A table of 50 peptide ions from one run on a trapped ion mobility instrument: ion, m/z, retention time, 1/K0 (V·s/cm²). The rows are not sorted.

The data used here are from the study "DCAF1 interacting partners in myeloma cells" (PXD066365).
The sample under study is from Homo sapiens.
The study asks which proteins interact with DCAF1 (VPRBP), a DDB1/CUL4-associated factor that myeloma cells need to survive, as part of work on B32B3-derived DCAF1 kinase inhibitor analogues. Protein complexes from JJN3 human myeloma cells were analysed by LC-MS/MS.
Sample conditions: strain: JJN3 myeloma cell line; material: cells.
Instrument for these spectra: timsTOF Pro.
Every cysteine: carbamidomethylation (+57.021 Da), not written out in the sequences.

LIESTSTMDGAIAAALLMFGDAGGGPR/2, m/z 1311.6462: 117.8 min, 1/K0 1.334
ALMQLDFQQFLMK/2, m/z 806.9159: 108.3 min, 1/K0 1.076
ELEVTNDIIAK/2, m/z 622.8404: 67.9 min, 1/K0 0.898
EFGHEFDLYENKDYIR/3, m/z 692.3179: 77.7 min, 1/K0 0.928
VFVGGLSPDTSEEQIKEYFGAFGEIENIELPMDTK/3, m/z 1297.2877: 113.8 min, 1/K0 1.157
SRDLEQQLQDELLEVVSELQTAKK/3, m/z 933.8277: 113.7 min, 1/K0 1.098
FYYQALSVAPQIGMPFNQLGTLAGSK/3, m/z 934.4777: 109.6 min, 1/K0 1.010
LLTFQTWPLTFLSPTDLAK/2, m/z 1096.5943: 115.9 min, 1/K0 1.251
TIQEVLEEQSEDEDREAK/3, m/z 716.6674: 65.2 min, 1/K0 0.933
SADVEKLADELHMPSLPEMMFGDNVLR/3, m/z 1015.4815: 110.0 min, 1/K0 1.111
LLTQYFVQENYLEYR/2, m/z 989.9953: 97.8 min, 1/K0 1.168
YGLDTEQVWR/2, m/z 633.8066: 73.6 min, 1/K0 0.897
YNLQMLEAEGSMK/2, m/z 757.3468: 80.0 min, 1/K0 0.990
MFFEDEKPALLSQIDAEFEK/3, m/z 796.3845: 104.5 min, 1/K0 0.916
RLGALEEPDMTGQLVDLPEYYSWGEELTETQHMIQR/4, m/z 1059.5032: 109.2 min, 1/K0 1.106
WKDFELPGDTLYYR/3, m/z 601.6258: 91.0 min, 1/K0 0.850
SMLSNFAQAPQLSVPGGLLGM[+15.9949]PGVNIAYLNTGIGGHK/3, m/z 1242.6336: 109.2 min, 1/K0 1.153
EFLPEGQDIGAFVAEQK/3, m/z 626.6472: 94.4 min, 1/K0 0.899
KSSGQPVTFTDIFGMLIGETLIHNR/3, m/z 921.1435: 114.3 min, 1/K0 1.137
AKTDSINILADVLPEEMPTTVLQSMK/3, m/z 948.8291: 110.1 min, 1/K0 1.025
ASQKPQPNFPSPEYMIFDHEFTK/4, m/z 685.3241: 91.7 min, 1/K0 0.892
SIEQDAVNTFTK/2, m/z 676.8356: 72.1 min, 1/K0 0.925
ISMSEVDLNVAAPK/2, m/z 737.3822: 80.0 min, 1/K0 1.009
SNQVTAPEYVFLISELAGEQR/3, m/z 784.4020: 110.0 min, 1/K0 1.013
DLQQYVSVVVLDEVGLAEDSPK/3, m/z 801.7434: 115.8 min, 1/K0 1.067
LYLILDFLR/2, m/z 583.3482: 111.5 min, 1/K0 0.916
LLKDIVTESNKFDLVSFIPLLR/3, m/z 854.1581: 110.8 min, 1/K0 0.989
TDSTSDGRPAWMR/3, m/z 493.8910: 46.7 min, 1/K0 0.782
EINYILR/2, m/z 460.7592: 60.6 min, 1/K0 0.808
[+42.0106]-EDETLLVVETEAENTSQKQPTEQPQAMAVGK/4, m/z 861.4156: 94.7 min, 1/K0 0.878
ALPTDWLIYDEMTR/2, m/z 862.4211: 104.1 min, 1/K0 1.086
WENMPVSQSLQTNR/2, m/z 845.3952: 66.6 min, 1/K0 1.050
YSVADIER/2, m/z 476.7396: 53.1 min, 1/K0 0.845
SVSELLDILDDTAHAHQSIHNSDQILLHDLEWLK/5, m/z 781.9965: 110.7 min, 1/K0 0.991
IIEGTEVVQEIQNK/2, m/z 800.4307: 74.2 min, 1/K0 1.020
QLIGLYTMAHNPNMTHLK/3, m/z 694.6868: 74.9 min, 1/K0 0.958
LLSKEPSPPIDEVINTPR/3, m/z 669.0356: 75.0 min, 1/K0 0.880
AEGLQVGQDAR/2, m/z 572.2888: 39.3 min, 1/K0 0.870
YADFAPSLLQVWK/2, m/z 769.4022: 103.5 min, 1/K0 1.015
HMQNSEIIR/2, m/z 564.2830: 32.4 min, 1/K0 0.887
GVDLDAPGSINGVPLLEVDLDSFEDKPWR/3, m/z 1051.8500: 112.0 min, 1/K0 1.057
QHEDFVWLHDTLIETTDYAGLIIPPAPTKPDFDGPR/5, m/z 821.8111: 109.0 min, 1/K0 1.013
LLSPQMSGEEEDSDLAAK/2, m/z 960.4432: 67.2 min, 1/K0 1.140
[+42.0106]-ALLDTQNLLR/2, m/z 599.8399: 86.8 min, 1/K0 0.907
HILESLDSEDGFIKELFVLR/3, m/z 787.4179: 109.0 min, 1/K0 1.019
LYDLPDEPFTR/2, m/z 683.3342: 86.8 min, 1/K0 0.942
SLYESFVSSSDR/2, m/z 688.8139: 70.5 min, 1/K0 0.935
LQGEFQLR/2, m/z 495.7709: 55.5 min, 1/K0 0.826
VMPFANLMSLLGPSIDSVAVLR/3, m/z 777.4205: 118.9 min, 1/K0 1.055
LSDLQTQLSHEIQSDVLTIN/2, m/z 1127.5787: 103.1 min, 1/K0 1.240